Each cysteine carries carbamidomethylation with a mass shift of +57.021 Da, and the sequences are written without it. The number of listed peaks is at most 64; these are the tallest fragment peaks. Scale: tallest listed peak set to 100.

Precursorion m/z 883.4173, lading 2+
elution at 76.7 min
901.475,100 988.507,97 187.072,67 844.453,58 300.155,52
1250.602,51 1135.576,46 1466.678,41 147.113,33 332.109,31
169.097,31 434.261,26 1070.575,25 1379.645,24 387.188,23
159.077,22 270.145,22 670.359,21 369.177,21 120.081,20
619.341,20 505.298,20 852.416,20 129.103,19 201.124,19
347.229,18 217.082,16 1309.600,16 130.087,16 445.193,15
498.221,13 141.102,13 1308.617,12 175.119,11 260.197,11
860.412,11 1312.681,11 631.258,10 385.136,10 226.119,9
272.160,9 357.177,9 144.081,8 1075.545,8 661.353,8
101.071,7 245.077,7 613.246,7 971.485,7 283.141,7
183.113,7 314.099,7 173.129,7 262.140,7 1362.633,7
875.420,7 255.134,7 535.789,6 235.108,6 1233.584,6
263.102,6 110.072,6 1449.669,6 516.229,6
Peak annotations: y1 +K (147.11), y2 +L (260.20), y3 +S (347.23), y4 +S (434.26), y5 +A (505.30), y6 +N (619.34), y8 +PQ (844.45), y9 +G (901.48), y10 +S (988.51), y11 +F (1135.58), y12 +D (1250.60), y13 +E (1379.65), y14 +S (1466.68), b2 +DA (187.07), b3 +L (300.16), b4 +S (387.19), b5 +E (516.23), b6 +D (631.26), y1-H2O (129.10), y1-NH3 (130.09), y10-NH3 (971.49), y12-NH3 (1233.58), b4-H2O (369.18), b5-H2O (498.22), b6-H2O (613.25), a2 (159.08), a3 (272.16), LS-CO internal (173.13), LS-H2O internal (183.11), LS internal (201.12), SE internal (217.08), PQ internal (226.12), FS internal (235.11), ED internal (245.08), DF internal (263.10), GPQ internal (283.14), SED-H2O internal (314.10), SED internal (332.11), LSED internal (445.19), imm. Q (101.07), imm. F (120.08)
ID: DALSEDFSGPQNASSLK
Probability correct: 99%
Could also be: none in contention
Modifications: none
Chemical formula: C74H116N20O30
Mass error: +1.9 ppm
Matched intensity: 78%
Bonds covered: 14 of 16
Organism: Homo sapiens
Neutral mass: 1764.820 Da
Stretches of unproven order: D1-A2, P10-Q11

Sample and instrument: The sample was prepared from Homo sapiens. Recorded for this sample: material: saliva; clinical group: healthy; fraction: 1. Method used for fragmentation: HCD.